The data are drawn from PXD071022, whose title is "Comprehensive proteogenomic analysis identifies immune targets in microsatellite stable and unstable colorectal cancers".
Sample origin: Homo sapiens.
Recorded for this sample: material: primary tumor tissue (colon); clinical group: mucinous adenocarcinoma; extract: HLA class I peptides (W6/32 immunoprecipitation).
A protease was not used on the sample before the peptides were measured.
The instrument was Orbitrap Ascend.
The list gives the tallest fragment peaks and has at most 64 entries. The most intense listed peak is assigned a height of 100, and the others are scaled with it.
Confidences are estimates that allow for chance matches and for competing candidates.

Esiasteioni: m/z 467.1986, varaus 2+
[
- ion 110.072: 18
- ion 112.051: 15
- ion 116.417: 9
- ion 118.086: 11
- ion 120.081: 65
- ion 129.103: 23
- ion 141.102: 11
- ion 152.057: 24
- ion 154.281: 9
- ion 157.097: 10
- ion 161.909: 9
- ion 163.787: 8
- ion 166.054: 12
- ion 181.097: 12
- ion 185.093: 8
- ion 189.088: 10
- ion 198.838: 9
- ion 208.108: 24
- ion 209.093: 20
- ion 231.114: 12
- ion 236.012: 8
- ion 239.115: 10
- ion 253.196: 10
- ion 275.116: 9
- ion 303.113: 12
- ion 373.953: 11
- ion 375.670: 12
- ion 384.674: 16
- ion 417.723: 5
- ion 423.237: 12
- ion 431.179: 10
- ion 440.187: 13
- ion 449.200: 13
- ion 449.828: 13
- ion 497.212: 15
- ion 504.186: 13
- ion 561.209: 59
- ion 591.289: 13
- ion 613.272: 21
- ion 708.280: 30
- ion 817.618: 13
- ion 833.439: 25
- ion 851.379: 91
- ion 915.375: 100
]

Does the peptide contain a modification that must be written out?
Yes, the peptide is modified: oxidation on M9.

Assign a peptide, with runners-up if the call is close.
QPFGGGSHM[+15.9949]
Confidence: secure
Next best: n/a

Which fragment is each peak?
110.072 is imm. H; 120.081 is imm. F; 166.054 is y1; 208.108 is b2-H2O; 209.093 is b2-NH3; 239.115 is y2-CH4SO; 303.113 is y2; 375.670 is b8-H2O++; 384.674 is b8++; 440.187 is y5-CH4SO; 497.212 is y6-CH4SO; 504.186 is y5; 561.209 is y6; 613.272 is b7-H2O; 708.280 is y7

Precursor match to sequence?
Since the calculated m/z is 467.1978, the error works out to +1.7 ppm.

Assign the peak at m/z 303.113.
The peak at m/z 303.113 belongs to y2, i.e. the last 2 residues (HM), charge 1+.